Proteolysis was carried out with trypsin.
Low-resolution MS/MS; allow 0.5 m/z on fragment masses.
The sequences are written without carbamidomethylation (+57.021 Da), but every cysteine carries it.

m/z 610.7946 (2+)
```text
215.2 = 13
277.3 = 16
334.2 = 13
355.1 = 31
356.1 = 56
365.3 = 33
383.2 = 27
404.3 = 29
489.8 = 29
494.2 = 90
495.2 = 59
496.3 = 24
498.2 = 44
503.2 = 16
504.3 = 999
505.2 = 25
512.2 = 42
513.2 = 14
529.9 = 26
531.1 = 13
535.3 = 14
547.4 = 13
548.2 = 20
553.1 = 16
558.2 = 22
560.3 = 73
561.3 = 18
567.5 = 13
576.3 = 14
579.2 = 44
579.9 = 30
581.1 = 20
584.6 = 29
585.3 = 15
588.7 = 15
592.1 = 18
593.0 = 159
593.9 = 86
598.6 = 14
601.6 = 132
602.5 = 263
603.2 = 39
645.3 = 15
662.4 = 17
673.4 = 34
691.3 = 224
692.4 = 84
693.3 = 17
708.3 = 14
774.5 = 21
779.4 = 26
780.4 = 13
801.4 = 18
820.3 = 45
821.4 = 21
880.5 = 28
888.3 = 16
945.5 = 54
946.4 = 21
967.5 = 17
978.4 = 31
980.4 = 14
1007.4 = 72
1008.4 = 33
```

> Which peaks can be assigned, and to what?
495.2 -> y4 | 691.3 -> y6 +PV | 820.3 -> y7 +E | 978.4 -> y9 +GT | 489.8 -> y9++ | 673.4 -> y6-H2O | 383.2 -> b4-H2O | 512.2 -> b5-H2O | 601.6 -> prec-H2O++ | 602.5 -> prec-NH3++ | 496.3 -> y4 isotope | 513.2 -> b5-H2O isotope | 692.4 -> y6 isotope | 821.4 -> y7 isotope

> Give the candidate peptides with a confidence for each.
1. ELGTEPVTCSK | 0.99

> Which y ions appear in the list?
y4, y6, y7 and y9.

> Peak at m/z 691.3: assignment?
That peak, m/z 691.3, is y6: the last 6 residues (PVTCSK), charge 1+.

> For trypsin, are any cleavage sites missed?
No missed sites.